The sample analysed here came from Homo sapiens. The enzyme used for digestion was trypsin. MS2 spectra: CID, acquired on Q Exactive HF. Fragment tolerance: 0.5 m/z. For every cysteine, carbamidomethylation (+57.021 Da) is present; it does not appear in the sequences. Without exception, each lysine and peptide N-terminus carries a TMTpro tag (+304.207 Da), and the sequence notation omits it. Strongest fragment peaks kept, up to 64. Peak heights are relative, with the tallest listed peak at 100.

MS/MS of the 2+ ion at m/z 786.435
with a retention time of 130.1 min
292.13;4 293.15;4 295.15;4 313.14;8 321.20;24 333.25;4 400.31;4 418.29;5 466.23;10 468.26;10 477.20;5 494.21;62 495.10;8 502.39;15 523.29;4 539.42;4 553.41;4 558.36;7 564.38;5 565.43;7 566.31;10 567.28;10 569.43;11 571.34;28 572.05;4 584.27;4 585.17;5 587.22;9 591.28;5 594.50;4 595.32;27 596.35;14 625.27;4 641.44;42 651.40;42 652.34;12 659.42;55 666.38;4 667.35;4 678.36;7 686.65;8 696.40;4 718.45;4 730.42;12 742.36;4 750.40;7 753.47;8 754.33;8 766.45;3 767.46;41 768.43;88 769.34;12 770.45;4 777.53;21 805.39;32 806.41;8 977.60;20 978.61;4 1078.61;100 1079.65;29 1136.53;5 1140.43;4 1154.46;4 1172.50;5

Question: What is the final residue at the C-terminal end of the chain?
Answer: It is tyrosine (Y).

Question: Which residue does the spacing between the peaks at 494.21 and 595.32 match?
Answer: Difference 101.11, in line with threonine (T) (residue mass 101.05).

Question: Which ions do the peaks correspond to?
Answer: 494.21 [y4], 595.32 [y5], 805.39 [y7], 418.29 [b1], 565.43 [b2], 666.38 [b3], 767.46 [b4], 977.60 [b6], 1078.61 [b7], 292.13 [y2-H2O], 477.20 [y4-NH3], 1136.53 [y10-H2O], 777.53 [parent-H2O++], 495.10 [y4 isotope], 806.41 [y7 isotope], 978.61 [b6 isotope], 1079.65 [b7 isotope]

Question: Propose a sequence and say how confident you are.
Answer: IFTTPLTPSQY [0.99]

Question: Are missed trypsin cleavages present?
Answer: Missed cleavages: none.

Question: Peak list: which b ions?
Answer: b1, b2, b3, b4, b6 and b7.

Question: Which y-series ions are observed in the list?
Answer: y4, y5 and y7.